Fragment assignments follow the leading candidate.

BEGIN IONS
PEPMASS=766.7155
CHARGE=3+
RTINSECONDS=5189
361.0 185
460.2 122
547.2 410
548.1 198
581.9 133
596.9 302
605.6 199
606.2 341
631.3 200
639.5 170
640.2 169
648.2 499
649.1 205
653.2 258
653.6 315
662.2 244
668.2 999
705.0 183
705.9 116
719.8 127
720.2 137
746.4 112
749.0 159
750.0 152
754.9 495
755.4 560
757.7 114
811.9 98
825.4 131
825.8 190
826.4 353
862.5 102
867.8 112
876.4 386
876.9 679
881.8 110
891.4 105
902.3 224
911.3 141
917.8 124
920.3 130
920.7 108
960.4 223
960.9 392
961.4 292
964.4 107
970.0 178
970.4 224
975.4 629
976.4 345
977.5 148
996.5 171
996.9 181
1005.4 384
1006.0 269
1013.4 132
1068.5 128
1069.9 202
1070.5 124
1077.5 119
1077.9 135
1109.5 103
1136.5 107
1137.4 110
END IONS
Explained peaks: 361.0 (y3), 460.2 (y4), 547.2 (y5), 548.1 (y5 isotope), 581.9 (b12++), 648.2 (y6), 649.1 (y6 isotope), 705.0 (b14++), 825.8 (b16++), 876.9 (b17++), 960.4 (b10-H2O or b19-H2O++), 1005.4 (y9), 1136.5 (y10)
Proposed peptide: GLGVAEVSHQAIMDELTSVADR, highly likely, 90%
PTMs: none
Elemental formula: C96H160N28O35S
Matched intensity: 24%
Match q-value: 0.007
Stretches of unproven order: G1-I12, E15-L16, A20-R22

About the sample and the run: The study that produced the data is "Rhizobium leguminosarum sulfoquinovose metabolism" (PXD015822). Sample origin: Rhizobium cf. leguminosarum. Cleavage enzyme: trypsin. The mass spectrometer used was LTQ Orbitrap Elite, with CID as the fragmentation method. Expect fragment mass errors of up to 0.5 m/z.